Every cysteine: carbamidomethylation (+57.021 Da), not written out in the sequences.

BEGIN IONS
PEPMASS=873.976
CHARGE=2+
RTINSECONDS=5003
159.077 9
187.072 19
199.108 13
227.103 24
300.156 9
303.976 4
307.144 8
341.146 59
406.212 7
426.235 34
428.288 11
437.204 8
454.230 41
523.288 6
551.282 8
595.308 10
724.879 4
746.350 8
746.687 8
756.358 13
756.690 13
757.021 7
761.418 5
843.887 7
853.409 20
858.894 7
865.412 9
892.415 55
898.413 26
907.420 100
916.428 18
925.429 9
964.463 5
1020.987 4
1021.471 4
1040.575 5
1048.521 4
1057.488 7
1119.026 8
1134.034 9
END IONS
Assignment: MYVLTVAAENQVPLAK, low
Explained peaks:
428.288  y4
1040.575  y10

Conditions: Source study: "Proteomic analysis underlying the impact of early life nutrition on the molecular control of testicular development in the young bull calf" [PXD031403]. The sample under study is from Bos taurus. Testis tissue homogenized, digested with PreOmics iST kit; label-free DDA on Q Exactive HF-X with M-Class UPLC, C18 column, 85 min gradient. Sample conditions: material: testes parenchyma. Enzyme used for proteolysis: trypsin. Fragmentation = HCD.